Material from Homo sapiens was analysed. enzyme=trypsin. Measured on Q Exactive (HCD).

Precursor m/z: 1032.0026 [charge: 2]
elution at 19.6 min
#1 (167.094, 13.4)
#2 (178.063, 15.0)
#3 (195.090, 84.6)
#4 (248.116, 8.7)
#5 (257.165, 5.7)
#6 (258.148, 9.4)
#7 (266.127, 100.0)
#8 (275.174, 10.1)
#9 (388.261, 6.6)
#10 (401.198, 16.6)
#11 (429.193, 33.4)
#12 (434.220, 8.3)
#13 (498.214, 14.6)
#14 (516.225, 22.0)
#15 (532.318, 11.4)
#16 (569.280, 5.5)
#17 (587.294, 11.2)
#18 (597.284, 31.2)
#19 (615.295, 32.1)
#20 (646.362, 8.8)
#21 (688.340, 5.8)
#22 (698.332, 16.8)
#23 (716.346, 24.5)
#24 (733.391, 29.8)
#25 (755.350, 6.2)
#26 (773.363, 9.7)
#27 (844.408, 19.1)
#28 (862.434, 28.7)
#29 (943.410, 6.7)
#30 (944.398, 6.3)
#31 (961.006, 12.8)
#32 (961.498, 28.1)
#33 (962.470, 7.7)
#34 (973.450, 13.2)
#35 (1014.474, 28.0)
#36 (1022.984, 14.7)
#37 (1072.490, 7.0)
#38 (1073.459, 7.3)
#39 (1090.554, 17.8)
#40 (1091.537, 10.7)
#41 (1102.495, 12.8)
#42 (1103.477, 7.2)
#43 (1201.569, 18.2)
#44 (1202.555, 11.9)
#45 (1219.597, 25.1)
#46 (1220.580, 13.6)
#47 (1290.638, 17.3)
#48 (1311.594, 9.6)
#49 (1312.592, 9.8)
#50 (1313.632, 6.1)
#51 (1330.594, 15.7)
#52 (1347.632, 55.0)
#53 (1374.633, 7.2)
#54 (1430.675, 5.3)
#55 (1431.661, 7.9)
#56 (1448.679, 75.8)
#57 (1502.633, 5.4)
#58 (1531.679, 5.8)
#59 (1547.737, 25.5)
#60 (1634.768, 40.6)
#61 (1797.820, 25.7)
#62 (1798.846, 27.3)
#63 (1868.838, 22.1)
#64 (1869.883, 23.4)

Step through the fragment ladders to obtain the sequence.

With a charge of 2+, the precursor at m/z 1032.0026 amounts to 2061.991 Da as a neutral molecule.

y series from the C-terminal end, starting value H2O + H+ (19.018):
y2 275.174: +256.156 = a gap that fits K + Q (order open)
y3 388.261: +113.087 = L/I
y5 532.318: +144.057 = a gap that fits G + S (order open)
y6 646.362: +114.044 = N
y7 733.391: +87.029 = S
y8 862.434: +129.043 = E
y9 961.498: +99.064 = V
y10 1090.554: +129.056 = E
y11 1219.597: +129.043 = E
y12 1290.638: +71.041 = A
From: last y ion; to: whole peptide (MH+); difference: 772.36 = a stretch of undetermined residues

Beginning at a proton (1.007), read the b ions from the N-terminus:
b2 195.090: +194.083 = a gap that fits G + H (order open)
b3 266.127: +71.037 = A
b4 429.193: +163.066 = Y
b5 516.225: +87.032 = S
b6 615.295: +99.070 = V
b7 716.346: +101.051 = T
b8 773.363: +57.017 = G
b9 844.408: +71.045 = A
b10 973.450: +129.042 = E
b11 1102.495: +129.045 = E
b12 1201.569: +99.074 = V
b13 1330.594: +129.025 = E
b15 1531.679: +201.085 = a gap that fits N + S (order open)

Reading, N- to C-terminus: <gap 194.083>AYSVTGAEEVESN<gap 144.057>L<gap 256.156> (unresolved stretches are given as masses). Mass does not tell L from I, so L stands for either.

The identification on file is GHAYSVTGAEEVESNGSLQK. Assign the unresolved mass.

GH accounts for the 194.083 gap (calc. 194.080).
GS accounts for the 144.057 gap (calc. 144.053).
QK accounts for the 256.156 gap (calc. 256.154).
The peptide's calculated mass is 2061.960 Da.

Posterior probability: 0.99
Annotation:
  167.09 a2
  195.09 b2
  248.12 b3-H2O
  257.17 y2-H2O
  258.15 y2-NH3
  266.13 b3
  275.17 y2
  388.26 y3
  401.20 a4
  429.19 b4
  498.21 b5-H2O
  516.23 b5
  532.32 y5
  597.28 b6-H2O
  615.30 b6
  646.36 y6
  698.33 b7-H2O
  716.35 b7
  733.39 y7
  755.35 b8-H2O
  773.36 b8
  844.41 b9
  862.43 y8
  961.50 y9
  973.45 b10
  1022.98 parent-H2O²⁺
  1090.55 y10
  1102.50 b11
  1201.57 b12
  1202.56 y11-NH3
  1219.60 y11
  1290.64 y12
  1312.59 b13-H2O
  1330.59 b13
  1347.63 y13
  1430.68 y14-H2O
  1431.66 y14-NH3
  1448.68 y14
  1531.68 b15
  1547.74 y15
  1634.77 y16